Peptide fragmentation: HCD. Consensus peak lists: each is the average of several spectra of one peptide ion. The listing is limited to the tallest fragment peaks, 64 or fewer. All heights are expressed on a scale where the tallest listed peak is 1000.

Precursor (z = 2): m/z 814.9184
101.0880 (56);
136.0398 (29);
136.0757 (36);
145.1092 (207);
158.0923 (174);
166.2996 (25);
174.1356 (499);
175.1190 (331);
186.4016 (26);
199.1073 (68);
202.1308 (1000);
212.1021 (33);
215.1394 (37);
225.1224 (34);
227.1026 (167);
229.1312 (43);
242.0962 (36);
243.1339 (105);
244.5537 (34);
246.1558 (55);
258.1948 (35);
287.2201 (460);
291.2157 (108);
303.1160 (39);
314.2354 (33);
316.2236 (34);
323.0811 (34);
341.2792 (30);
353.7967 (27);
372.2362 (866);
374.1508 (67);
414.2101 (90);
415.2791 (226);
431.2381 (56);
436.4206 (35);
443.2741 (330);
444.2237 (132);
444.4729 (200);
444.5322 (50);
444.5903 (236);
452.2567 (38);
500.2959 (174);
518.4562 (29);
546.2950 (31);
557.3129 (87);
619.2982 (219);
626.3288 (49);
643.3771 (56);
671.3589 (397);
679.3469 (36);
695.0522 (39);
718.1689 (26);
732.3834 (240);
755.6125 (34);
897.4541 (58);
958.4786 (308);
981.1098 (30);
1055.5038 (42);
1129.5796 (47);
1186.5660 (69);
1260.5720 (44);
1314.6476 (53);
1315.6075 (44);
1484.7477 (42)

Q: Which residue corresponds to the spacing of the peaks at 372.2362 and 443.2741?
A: With a residue mass of 71.0371, alanine (A) matches the gap of 71.0379.

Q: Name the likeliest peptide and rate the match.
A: (+144.10)-GLGAGGNPEIGMNAAR
Certainty: 0.99

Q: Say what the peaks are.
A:
- b1, 202.1308
- b3, 372.2362
- a1, 174.1356
- a2, 287.2201
- b7, 671.3589
- y1, 175.1190
- b4, 443.2741
- y9, 958.4786
- y7, 732.3834
- a4, 415.2791
- y6, 619.2982
- tag ion, 145.1092
- b5, 500.2959
- y1-17, 158.0923
- int PE, 227.1026
- int EI, 243.1339
- y4-17, 414.2101
- b6, 557.3129
- y12, 1186.5660
- int PE-28, 199.1073
- int GMNA, 374.1508
- b9, 897.4541
- y4, 431.2381
- y2, 246.1558
- y2-17, 229.1312
- y10-17, 1055.5038
- int GMN, 303.1160
- int EI-28, 215.1394
- int EI-18, 225.1224
- int NP, 212.1021

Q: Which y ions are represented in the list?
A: y1, y2, y4, y6, y7, y9 and y12.